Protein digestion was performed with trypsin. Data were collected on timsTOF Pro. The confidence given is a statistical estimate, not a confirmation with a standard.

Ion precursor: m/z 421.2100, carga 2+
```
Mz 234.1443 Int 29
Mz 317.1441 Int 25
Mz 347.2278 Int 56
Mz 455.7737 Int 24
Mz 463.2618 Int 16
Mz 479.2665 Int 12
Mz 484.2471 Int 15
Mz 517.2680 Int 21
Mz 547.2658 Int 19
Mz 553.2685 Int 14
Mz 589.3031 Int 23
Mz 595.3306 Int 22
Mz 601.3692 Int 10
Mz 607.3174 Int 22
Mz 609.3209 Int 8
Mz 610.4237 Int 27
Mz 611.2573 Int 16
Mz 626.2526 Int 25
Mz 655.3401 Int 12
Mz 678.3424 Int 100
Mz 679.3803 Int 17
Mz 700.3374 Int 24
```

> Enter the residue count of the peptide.
7 amino acid residues.

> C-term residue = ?
Lysine, i.e. K.

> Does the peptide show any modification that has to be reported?
Modifications to report: none.

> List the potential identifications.
YAEMLSK [probable]

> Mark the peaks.
234.1443 y2
347.2278 y3
607.3174 y5
678.3424 y6
589.3031 y5-H2O

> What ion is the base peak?
The ion y6 accounts for m/z 678.3424: the last 6 residues (AEMLSK), charge 1+.

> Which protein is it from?
Phosphoenolpyruvate carboxykinase (ATP) (pckA, A5FK68), residues 411 to 417.

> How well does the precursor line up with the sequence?
By calculation the m/z is 421.2098, which means an error of +0.4 ppm.

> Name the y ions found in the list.
y2, y3, y5 and y6.